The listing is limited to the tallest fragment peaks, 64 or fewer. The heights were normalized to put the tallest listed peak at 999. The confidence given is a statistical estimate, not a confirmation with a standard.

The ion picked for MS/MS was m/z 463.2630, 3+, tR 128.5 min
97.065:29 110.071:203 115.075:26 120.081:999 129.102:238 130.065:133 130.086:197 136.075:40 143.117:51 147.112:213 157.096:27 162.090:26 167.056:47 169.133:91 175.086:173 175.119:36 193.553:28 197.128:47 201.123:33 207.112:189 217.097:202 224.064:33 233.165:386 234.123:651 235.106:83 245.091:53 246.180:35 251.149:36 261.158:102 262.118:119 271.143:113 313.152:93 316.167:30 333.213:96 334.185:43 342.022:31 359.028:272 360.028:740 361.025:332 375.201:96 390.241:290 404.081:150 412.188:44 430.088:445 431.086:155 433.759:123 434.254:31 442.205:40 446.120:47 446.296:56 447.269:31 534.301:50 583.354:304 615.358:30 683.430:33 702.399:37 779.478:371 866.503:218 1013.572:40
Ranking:
1. NFLFSPVHISVK - 99%
Mods: none; Bond coverage: 9 of 11; Protein's organism: Saccharomyces cerevisiae; Residues whose order the peaks leave open: N1-F2, P6-V7
Interpreted peaks:
| m/z | ion |
|---|---|
| 120.08 | immonium F |
| 234.12 | a2 |
| 233.17 | FL-28 internal |
| 779.48 | y7 |
| 583.35 | y5 |
| 390.24 | y7^2 |
| 129.10 | y1-18 |
| 866.50 | y8 |
| 147.11 | y1 |
| 110.07 | immonium H |
| 217.10 | FS-18 internal |
| 130.09 | y1-17 |
| 207.11 | FS-28 internal |
| 433.76 | y8^2 |
| 262.12 | b2 |
| 261.16 | FL internal |
| 375.20 | b3 |
| 333.21 | y3 |
| 169.13 | PV-28 internal |
| 235.11 | FS internal |
| 446.30 | y4 |
| 245.09 | b2-17 |
| 534.30 | PVHIS internal |
| 197.13 | PV internal |
| 334.19 | PVH internal |
| 1013.57 | y9 |
| 251.15 | HI internal |
| 246.18 | y2 |
| 201.12 | IS internal |
| 447.27 | PVHI internal |

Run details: The sample was taken from Saccharomyces cerevisiae. The study tests an affinity resin built from a high-affinity ubiquitin-binding domain (OtUBD) for enriching ubiquitylated proteins from budding yeast lysates. One experiment compares OtUBD resin with a control resin under native and denaturing lysis. A second compares OtUBD-enriched ubiquitylomes of wild-type yeast with E3 ligase deletion strains (bre1Δ, pib1Δ) by label-free quantitation. Conditions of this sample: material: whole cell lysate, affinity pulldown eluate; medium: YPD; time: mid-exponential phase. Cleavage enzyme: trypsin. Instrument: Q Exactive.